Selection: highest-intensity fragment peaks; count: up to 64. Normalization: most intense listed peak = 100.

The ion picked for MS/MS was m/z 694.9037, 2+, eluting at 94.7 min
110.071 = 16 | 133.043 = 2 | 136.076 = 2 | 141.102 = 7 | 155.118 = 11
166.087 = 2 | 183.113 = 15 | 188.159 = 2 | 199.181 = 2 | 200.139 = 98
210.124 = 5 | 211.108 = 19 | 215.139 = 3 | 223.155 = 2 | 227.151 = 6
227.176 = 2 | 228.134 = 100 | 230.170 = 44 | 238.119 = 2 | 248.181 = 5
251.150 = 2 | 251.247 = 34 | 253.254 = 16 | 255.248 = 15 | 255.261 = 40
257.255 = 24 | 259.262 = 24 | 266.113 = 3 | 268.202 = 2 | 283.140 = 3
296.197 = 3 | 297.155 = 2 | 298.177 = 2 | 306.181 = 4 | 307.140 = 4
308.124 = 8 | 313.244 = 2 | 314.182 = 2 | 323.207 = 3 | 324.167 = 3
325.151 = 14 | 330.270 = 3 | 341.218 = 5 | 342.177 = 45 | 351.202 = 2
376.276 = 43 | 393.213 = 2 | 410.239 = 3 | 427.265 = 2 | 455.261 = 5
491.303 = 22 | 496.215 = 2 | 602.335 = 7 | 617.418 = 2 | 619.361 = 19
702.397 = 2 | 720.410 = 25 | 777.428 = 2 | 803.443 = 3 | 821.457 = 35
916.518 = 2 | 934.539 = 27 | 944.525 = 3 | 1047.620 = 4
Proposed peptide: NLNILTTQDK(+229.16) (prob. 99%)
Formula: C57[13C]4H106N15[15N]O20 | Calculated mass: 1387.7874 Da | Precursor error: +3.9 ppm | Matched intensity: 65% | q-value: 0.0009
Assigned peaks:
199.181	int(IL-CO)
200.139	a2
210.124	b2-H2O
211.108	b2-NH3
215.139	int(LT)
227.176	int(IL)
228.134	b2
230.170	whole tag
314.182	a3
324.167	b3-H2O
325.151	b3-NH3
341.218	int(LNI)
342.177	b3
376.276	y1
427.265	a4
455.261	b4
491.303	y2
602.335	y3-NH3
619.361	y3
702.397	y4-H2O
720.410	y4
803.443	y5-H2O
821.457	y5
934.539	y6
1047.620	y7

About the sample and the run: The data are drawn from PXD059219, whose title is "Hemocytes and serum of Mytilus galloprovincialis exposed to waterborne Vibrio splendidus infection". Organism of origin: Mytilus galloprovincialis. Digestion protease: trypsin. The mass spectrometer was LTQ Orbitrap Elite.